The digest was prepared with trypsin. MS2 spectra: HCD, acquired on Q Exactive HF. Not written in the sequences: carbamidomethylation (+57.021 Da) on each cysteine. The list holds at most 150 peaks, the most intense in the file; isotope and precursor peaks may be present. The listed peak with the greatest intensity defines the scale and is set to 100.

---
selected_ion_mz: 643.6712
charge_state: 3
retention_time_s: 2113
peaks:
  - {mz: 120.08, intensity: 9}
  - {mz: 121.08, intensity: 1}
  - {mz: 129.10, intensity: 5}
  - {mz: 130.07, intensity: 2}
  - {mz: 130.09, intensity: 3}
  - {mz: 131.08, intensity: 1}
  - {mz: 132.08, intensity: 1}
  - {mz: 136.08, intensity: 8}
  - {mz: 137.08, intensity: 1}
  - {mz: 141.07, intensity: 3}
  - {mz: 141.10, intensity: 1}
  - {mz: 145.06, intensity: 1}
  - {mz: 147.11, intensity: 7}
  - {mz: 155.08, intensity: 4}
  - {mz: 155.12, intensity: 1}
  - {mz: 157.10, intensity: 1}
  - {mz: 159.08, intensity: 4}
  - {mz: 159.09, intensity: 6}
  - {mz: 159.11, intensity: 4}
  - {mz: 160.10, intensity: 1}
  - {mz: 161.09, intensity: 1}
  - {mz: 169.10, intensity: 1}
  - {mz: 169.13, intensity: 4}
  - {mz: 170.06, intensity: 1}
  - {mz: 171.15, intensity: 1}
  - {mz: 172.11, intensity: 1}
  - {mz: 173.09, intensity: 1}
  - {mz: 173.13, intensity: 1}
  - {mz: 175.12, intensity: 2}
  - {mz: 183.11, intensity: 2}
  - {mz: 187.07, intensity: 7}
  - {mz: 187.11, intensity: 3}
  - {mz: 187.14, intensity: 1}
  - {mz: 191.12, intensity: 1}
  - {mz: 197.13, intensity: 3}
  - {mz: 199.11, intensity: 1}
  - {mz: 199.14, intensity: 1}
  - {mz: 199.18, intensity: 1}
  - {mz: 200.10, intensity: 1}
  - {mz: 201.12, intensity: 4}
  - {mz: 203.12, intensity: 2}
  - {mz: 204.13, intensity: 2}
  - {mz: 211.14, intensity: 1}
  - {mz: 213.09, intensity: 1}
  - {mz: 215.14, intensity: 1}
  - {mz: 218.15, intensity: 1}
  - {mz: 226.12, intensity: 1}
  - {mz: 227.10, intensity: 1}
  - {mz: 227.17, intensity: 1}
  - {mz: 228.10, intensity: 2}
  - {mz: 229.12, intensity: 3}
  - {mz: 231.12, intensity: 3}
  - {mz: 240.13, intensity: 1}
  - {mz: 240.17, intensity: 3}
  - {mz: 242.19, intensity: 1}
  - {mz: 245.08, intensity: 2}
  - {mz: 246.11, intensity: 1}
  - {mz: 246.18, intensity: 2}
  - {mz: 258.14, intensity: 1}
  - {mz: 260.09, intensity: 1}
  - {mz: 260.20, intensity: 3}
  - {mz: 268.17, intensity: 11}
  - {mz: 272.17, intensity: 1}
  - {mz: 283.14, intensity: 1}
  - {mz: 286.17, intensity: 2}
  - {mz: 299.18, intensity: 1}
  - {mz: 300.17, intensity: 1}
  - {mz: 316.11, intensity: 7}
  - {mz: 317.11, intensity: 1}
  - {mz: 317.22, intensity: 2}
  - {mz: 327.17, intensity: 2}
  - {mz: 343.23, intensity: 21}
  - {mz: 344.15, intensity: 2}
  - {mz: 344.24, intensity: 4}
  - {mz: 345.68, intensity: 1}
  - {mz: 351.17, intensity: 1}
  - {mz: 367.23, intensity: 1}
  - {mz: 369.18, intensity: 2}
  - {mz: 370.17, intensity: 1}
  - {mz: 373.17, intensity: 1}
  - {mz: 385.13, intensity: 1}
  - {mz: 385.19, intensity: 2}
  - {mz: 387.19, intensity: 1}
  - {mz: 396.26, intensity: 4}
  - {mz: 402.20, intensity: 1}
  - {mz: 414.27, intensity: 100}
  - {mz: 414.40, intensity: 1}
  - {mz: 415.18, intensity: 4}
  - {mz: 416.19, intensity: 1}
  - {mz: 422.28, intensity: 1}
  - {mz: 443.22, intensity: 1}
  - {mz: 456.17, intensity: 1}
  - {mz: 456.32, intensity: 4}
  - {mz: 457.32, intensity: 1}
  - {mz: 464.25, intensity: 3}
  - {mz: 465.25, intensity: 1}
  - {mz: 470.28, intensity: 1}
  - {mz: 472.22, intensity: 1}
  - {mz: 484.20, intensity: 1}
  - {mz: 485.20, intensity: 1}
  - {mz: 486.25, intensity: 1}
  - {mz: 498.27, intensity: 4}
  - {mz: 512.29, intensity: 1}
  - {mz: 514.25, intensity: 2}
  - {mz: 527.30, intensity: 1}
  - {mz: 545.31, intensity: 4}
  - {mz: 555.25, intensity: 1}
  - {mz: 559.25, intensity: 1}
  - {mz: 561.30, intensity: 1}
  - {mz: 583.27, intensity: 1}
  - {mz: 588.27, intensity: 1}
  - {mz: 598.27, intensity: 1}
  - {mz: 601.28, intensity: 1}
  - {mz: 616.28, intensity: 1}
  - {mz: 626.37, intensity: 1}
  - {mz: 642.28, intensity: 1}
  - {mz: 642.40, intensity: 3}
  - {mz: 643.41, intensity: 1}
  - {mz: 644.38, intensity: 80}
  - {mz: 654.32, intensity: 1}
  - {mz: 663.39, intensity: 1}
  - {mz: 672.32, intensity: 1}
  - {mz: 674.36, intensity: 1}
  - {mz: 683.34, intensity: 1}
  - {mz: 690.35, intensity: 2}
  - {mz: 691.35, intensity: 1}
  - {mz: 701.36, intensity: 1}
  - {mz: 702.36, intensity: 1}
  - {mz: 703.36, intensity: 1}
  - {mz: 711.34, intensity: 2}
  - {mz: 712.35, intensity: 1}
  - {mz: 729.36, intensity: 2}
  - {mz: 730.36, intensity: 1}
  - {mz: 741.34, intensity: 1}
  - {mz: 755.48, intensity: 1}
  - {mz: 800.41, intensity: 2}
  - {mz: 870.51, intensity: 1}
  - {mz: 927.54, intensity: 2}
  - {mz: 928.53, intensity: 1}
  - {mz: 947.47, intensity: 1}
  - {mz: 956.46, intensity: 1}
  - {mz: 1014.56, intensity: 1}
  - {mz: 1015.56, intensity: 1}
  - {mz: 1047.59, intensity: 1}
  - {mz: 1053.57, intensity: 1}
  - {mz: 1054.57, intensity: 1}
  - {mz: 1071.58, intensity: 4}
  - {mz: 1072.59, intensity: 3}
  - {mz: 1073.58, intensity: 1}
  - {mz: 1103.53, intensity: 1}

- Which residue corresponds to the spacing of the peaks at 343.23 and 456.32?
  The gap amounts to 113.09; the matching residue is leucine or isoleucine (L/I) at residue mass 113.08.

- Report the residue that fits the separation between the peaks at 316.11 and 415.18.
  With a residue mass of 99.07, valine (V) matches the gap of 99.07.

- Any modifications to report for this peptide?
  No, nothing to report.

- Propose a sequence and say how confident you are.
  1. ADEVVSASVGSGDLWIPVK, 0.99

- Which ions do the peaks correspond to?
  147.11 [y1 +K], 246.18 [y2 +V], 343.23 [y3 +P], 456.32 [y4 +I], 755.48 [y6 +LW], 870.51 [y7 +D], 1014.56 [y9 +SG], 1071.58 [y10 +G], 187.07 [b2 +AD], 316.11 [b3 +E], 415.18 [b4 +V], 514.25 [b5 +V], 601.28 [b6 +S], 672.32 [b7 +A], 129.10 [y1-H2O], 130.09 [y1-NH3], 1053.57 [y10-H2O], 583.27 [b6-H2O], 741.34 [b8-H2O], 159.08 [a2], 387.19 [a4], 486.25 [a5], 228.10 [int SAS-H2O], 240.13 [int VSA-H2O], 246.11 [int SAS], 258.14 [int VSA], 260.09 [int SGD], 268.17 [int VVS-H2O], 286.17 [int VVS], 344.15 [int DEV], 373.17 [int SGDL], 472.22 [int GDLW], 159.09 [imm W], 160.10 [imm W isotope], 344.24 [y3 isotope], 416.19 [b4 isotope], 457.32 [y4 isotope], 1015.56 [y9 isotope], 1054.57 [y10-H2O isotope], 1072.59 [y10 isotope]

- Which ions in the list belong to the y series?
  y1, y2, y3, y4, y6, y7, y9 and y10.

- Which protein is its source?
  Disintegrin and metalloproteinase domain-containing protein 12 (ADAM12, O43184), residues 39 to 57.